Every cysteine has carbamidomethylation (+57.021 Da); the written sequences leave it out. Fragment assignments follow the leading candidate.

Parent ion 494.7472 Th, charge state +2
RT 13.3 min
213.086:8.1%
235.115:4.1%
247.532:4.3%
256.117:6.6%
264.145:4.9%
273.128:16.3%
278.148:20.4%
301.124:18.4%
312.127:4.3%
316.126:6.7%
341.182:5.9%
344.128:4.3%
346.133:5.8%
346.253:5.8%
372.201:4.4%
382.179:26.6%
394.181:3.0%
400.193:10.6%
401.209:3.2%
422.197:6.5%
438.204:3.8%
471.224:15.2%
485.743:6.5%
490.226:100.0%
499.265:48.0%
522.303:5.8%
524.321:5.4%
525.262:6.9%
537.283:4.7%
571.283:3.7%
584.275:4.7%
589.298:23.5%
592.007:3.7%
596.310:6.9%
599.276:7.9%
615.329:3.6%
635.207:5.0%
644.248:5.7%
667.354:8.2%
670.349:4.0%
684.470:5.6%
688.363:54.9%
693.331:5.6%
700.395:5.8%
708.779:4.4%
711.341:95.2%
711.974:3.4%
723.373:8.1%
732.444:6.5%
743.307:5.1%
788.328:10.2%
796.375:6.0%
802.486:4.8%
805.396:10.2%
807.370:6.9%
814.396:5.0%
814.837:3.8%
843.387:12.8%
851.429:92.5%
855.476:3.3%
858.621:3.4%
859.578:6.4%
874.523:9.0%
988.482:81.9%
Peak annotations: 278.148: y2 +MK, 490.226: y4 +PD, 589.298: y5 +V, 688.363: y6 +V, 851.429: y7 +Y, 301.124: b2 +HY, 400.193: b3 +V, 499.265: b4 +V, 596.310: b5 +P, 711.341: b6 +D, 571.283: y5-18, 670.349: y6-18, 382.179: b3-18, 693.331: b6-18, 273.128: a2, 372.201: a3, 485.743: p-18(2+), 988.482: p, 213.086: int PD
Rank 1: HYVVPDMK
How sure: confident, 99%
Bond coverage: 6 of 7 | From protein: RanBD1 domain-containing protein (PDIGIT_LOCUS5797, A0A9W4XTZ3) | Protein positions: 186-193 | Organism: Periconia digitata | Observed mass: 987.480 Da | Order not fixed by the main ion series: M7-K8

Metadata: Derived from Periconia digitata. Sample details: strain: Y3 (CNCM I-4278); material: mycelium. Digestion enzyme: trypsin. Instrument of acquisition: timsTOF Pro.